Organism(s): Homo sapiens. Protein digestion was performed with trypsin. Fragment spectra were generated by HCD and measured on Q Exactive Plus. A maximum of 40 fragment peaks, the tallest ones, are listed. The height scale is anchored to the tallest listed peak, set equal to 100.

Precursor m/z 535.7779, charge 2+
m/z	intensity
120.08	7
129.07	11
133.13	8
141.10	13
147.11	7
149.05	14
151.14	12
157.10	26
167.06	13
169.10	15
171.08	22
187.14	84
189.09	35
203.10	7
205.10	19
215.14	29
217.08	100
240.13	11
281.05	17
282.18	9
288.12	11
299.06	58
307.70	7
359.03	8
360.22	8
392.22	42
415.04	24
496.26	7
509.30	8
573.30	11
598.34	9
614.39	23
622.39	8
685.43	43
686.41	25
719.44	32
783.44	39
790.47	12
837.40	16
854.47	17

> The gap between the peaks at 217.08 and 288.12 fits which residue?
Difference 71.04, in line with alanine (A) (residue mass 71.04).

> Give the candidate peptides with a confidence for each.
TDAPLM[+15.9949]QFK[+4.0251]
Conf.: 99%

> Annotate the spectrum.
imm. F 120.08
y1-H2O 133.13
y1 151.14
a2 189.09
b2 217.08
internal APL 282.18
b3 288.12
y6-CH4SO^2 360.22
y6^2 392.22
y4-CH4SO 509.30
y4 573.30
y5-CH4SO 622.39
y6-CH4SO 719.44
y6 783.44
y7-CH4SO 790.47
y7 854.47

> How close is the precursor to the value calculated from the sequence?
The error is -0.3 ppm relative to the theoretical m/z of 535.7781.

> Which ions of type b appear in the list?
b2 and b3.

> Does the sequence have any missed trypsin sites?
None present.

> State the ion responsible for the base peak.
For m/z 217.08, the assignment is b2: the first 2 residues (TD), charge 1+.